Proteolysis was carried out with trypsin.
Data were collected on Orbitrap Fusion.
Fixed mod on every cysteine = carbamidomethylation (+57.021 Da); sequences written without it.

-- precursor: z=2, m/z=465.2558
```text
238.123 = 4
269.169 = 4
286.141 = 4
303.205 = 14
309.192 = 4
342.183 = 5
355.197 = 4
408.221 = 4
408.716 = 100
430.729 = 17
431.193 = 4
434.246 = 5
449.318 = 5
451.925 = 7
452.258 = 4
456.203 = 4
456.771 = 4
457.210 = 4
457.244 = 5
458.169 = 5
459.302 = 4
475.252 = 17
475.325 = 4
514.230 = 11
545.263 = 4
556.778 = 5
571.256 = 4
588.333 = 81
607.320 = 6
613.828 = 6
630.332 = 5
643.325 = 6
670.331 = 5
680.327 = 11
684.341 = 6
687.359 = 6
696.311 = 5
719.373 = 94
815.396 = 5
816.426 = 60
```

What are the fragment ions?
303.205 is y3 +GVK, 475.252 is y5 +GD, 588.333 is y6 +I, 719.373 is y7 +M, 816.426 is y8 +P, 408.716 is y8²⁺, 342.183 is b3 +LPM, 684.341 is b7, 457.244 is y5-H2O, 286.141 is internal IGD, 514.230 is internal PMIGD, 571.256 is internal PMIGDG

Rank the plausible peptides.
#1 LPMIGDGVK (90%)

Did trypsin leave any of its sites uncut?
No, none.

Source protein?
Probable transaldolase (tal_1, A0AAC9GGR2, Flavobacterium anhuiense), residues 88 to 96 (shared; other genes: 1).

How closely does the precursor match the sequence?
By calculation the m/z is 465.2599, which means an error of -8.7 ppm.

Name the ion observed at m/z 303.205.
The m/z 303.205 peak is y3, meaning the last 3 residues (GVK), charge 1+.